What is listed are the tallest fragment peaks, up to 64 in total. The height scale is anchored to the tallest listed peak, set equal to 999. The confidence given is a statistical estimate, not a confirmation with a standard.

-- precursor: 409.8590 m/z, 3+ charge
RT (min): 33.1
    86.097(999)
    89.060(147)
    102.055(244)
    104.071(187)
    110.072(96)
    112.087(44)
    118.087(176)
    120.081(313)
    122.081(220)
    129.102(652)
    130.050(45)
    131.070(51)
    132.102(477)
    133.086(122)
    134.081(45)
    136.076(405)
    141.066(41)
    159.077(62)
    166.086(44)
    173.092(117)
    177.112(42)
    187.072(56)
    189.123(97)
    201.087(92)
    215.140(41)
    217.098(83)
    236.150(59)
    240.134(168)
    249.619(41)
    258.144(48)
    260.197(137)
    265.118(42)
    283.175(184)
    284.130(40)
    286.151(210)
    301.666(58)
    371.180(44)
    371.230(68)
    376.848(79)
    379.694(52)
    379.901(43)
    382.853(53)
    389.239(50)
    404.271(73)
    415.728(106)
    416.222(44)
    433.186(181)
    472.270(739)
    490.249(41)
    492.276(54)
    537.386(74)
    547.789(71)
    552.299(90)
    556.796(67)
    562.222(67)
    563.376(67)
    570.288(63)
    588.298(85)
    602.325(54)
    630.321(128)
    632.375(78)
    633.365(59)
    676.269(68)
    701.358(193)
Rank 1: REM(ox)ENYEKI (confident)
Elemental formula: C51H82N14O19S
Monoisotopic mass: 1226.5601 Da
Precursor error: -4.0 ppm
Explained intensity: 36%
Protein: THO complex subunit 7 (THOC7, Q6I9Y2)
Position in protein: 76-84
Taxon: Homo sapiens
Neutral mass: 1226.555 Da
Order not fixed by the main ion series: R1-E2
Ion assignments: immonium L/I 86.097; y1 132.102; immonium Y 136.076; immonium E 102.055; b2 286.151; b3 433.186; y2 260.197; y4 552.299; b3^2+ 217.098; y3-H2O 371.230; b5 676.269; b4 562.222; y3 389.239; immonium R-NH3 112.087

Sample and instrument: Species: Homo sapiens. Sample conditions: strain: HMy2.C1R transfected with HLA-B*40:02; material: B lymphoblastoid cells; extract: HLA class I-bound peptides (W6/32 immunoaffinity, acid elution). Data were acquired on peptides that had not been treated with a protease. The fragmentation method was HCD, and the measurements were made on Q Exactive.